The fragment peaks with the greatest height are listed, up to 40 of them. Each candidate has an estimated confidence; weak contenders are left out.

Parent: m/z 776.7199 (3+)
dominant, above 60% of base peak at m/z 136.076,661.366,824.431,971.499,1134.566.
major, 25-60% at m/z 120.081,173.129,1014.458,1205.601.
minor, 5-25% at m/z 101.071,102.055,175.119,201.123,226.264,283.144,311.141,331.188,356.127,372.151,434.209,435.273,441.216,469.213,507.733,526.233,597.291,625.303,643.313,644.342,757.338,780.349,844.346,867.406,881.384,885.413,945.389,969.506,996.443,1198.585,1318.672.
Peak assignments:
175.119	y1
844.346	y6
945.389	y7
201.123	b2
969.506	b8
780.349	y6-CH4SO
173.129	a2
101.071	immonium Q
102.055	immonium E
120.081	immonium F
Peptide candidates:
#1 SLEPWDKLITSLTSC(+57.02)FQM(+15.99)R, probability 0.90
Modified residues: carbamidomethylation on C15 and oxidation on M18
Chemical formula: C102H162N26O32S2
Monoisotopic mass: 2327.1290 Da
Explained intensity: 18%
Bond coverage: 5 of 18

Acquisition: Proteins were subjected to digestion with trypsin. Which instrument? Orbitrap Exploris 480.